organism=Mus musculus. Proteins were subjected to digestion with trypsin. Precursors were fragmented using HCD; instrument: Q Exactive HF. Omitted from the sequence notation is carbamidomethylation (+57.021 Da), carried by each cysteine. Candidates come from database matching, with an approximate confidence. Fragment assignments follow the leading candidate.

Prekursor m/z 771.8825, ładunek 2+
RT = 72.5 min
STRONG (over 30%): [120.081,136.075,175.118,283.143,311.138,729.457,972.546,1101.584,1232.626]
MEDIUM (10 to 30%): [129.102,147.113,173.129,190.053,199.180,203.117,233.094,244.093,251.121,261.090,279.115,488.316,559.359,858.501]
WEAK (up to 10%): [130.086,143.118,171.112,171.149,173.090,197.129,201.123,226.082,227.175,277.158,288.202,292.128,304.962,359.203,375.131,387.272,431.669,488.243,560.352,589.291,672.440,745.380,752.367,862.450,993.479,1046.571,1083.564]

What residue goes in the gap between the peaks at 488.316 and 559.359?
The spacing comes out at 71.043. That corresponds to alanine (A), residue mass 71.037.

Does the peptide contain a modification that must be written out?
No, none.

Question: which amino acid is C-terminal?
Arginine, written R.

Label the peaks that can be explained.
mz,ion
120.081,imm(F)
136.075,imm(Y)
143.118,GL-CO internal
171.112,GL internal
173.090,AT internal
173.129,TV-CO internal
175.118,y(1)
201.123,TV internal
226.082,EN-H2O internal
233.094,ME-CO internal
244.093,EN internal
251.121,FM-CO internal
261.090,ME internal
279.115,FM internal
283.143,a(2)
288.202,y(2)
311.138,b(2)
375.131,MEN internal
387.272,y(3)
488.316,y(4)
559.359,y(5)
672.440,y(6)
729.457,y(7)
858.501,y(8)
972.546,y(9)
1083.564,y(10)-H2O
1101.584,y(10)
1232.626,y(11)

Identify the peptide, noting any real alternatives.
YFMENEGLATVIR
Reliability: 0.99
Competing matches: n/a